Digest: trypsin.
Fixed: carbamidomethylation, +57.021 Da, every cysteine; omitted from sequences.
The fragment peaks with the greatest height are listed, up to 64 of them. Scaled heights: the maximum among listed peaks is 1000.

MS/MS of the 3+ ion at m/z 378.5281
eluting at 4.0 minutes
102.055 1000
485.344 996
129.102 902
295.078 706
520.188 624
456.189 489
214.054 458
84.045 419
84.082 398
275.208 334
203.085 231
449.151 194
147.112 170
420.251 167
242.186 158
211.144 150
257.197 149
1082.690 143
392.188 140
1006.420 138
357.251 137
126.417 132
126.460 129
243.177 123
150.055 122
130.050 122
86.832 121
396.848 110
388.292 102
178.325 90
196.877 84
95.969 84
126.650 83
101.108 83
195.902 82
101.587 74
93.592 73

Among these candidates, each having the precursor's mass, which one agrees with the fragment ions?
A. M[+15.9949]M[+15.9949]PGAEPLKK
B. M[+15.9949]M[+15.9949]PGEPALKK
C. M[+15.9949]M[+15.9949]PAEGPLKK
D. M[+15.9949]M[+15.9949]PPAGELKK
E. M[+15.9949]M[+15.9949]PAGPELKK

Candidate A, M[+15.9949]M[+15.9949]PGAEPLKK.

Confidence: confident, 99%
What each peak is: 84.045 immonium E-H2O | 84.082 immonium K-NH3 | 101.108 immonium K | 102.055 immonium E | 129.102 y1-H2O | 147.112 y1 | 243.177 y4²⁺ | 257.197 y2-H2O | 275.208 y2 | 295.078 b2 | 388.292 y3 | 420.251 y8²⁺ | 449.151 b4 | 456.189 b5-CH4SO | 485.344 y4 | 520.188 b5